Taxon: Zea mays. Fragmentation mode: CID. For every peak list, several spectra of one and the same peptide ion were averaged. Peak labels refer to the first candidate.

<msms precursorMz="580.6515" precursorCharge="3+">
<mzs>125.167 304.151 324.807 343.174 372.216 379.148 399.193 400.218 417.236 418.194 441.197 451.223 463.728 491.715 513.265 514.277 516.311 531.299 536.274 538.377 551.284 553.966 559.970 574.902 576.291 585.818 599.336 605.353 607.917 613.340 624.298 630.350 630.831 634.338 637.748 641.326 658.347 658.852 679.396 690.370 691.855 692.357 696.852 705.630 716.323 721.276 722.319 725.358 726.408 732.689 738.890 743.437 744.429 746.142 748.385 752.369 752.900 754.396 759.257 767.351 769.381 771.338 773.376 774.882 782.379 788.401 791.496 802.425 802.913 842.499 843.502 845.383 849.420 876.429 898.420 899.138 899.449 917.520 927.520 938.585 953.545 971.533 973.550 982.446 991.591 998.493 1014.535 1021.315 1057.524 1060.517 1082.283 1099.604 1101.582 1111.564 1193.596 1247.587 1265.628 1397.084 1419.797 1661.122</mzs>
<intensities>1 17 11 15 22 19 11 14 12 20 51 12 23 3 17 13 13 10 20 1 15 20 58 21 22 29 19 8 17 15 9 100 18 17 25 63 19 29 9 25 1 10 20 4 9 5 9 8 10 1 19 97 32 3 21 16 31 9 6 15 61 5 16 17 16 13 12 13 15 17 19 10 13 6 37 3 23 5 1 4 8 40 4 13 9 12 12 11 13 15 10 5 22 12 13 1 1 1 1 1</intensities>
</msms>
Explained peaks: y2 304.151, y3 417.236, y4 516.311, y5 630.350, y6 743.437, y6^2 372.216, y7 842.499, y8 971.533, y9 1099.604, b4 513.265, b5 641.326, b6 769.381, b7 898.420, y3-17 400.218, y5-17 613.340, y6-17 726.408, y8-18 953.545, b5-17 624.298, b6-17 752.369, b7-17^2 441.197, b13-17^2 774.882, y6+i 744.429
Peptide candidates:
  RENIQQEVINVLER (prob. 99%)
Modified residues: none
Calculated monoisotopic mass: 1738.9326 Da
Explained intensity: 40%
Bond coverage: 9 of 13
Stretches of unproven order: R1-I4, E13-R14